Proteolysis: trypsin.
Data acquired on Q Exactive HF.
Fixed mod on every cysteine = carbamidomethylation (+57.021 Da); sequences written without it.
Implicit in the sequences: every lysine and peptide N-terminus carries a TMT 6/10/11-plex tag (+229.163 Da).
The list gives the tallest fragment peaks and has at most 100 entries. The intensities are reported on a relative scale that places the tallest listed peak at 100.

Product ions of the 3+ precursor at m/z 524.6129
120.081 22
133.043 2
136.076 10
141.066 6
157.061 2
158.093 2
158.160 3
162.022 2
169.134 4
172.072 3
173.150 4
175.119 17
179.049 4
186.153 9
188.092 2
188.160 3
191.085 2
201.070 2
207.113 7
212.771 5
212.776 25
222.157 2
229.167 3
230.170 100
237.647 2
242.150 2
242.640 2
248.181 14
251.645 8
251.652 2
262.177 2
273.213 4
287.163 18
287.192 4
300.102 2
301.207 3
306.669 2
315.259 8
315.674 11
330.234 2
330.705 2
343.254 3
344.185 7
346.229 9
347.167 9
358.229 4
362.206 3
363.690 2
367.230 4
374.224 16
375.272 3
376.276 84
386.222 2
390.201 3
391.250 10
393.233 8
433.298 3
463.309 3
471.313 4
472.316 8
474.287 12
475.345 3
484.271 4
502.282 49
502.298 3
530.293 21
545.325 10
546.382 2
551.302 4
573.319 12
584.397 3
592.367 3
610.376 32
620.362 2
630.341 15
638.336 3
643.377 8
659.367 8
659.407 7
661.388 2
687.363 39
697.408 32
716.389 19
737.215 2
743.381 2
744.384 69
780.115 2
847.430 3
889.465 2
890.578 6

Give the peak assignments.
y1 +K 376.276
y2²⁺ +F 262.177
y3 +S 610.376
y4 +S 697.408
b1 +G 287.192
b2 +S 374.224
b3 +Q 502.282
b4 +A 573.319
b5 +G 630.341
b6 +G 687.363
b7 +G 744.384
y3-H2O 592.367
b3-H2O 484.271
a2 346.229
a3 474.287
a4 545.325
a6 659.367
a7 716.389
internal GGG 172.072
imm. F 120.081
whole tag 230.170

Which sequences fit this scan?
GSQAGGGMSSFK
ID confidence: almost certain

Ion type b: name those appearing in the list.
b1, b2, b3, b4, b5, b6 and b7.